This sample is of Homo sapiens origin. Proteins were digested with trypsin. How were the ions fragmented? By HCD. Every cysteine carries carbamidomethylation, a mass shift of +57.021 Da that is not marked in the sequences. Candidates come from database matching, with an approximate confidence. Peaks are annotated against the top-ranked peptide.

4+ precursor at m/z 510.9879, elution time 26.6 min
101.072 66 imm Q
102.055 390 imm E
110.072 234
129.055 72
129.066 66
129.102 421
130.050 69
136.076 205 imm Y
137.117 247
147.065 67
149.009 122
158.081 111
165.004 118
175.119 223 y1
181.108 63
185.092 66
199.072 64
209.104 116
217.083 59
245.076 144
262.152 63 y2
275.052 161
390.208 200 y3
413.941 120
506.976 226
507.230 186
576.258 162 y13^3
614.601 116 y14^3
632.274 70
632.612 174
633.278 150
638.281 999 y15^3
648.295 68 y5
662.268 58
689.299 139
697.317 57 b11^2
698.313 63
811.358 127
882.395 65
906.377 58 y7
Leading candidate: KADRESRYEEEEEQSR (prob. 0.99)
PTMs: none
Precursor mass error: +3.9 ppm
Intensity explained: 42%
Protein: FACT complex subunit SPT16 (SUPT16H, Q9Y5B9)
Position in protein: 999-1014
Protein's organism: Homo sapiens
Residues the ladder does not order: R4-E9